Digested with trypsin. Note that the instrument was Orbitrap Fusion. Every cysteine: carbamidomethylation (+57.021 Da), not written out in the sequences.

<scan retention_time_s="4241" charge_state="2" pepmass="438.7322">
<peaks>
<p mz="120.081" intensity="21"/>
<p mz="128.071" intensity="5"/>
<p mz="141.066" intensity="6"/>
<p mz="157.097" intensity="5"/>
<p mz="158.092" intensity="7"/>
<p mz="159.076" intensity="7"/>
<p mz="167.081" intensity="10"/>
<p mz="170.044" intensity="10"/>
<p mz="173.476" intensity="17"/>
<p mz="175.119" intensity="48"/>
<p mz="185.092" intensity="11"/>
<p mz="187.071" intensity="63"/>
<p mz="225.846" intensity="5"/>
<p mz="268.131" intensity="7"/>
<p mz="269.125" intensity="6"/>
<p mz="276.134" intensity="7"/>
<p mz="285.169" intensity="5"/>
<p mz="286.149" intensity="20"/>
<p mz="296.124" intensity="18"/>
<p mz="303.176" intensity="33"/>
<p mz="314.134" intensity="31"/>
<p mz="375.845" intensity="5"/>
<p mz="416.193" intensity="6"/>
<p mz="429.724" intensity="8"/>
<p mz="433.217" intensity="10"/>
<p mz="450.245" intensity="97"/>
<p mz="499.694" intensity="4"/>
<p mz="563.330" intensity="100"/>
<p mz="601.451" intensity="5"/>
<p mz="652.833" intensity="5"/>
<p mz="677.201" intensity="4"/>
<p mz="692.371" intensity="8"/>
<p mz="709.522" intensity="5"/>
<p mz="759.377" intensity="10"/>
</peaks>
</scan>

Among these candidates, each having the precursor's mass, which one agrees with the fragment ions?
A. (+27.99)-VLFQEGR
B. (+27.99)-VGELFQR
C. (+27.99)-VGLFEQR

(+27.99)-VGELFQR, listed as B. Series b and y, matched ions: 2 for A, 8 for B and 5 for C.

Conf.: high
Fragment annotation: [(175.119, "y1"), (303.176, "y2"), (450.245, "y3"), (563.330, "y4"), (692.371, "y5"), (128.071, "b1"), (185.092, "b2"), (314.134, "b3"), (158.092, "y1-NH3"), (285.169, "y2-H2O"), (286.149, "y2-NH3"), (433.217, "y3-NH3"), (167.081, "b2-H2O"), (296.124, "b3-H2O"), (157.097, "a2"), (429.724, "prec-H2O 2+"), (159.076, "int. GE-CO"), (187.071, "int. GE"), (276.134, "int. FQ"), (120.081, "imm F")]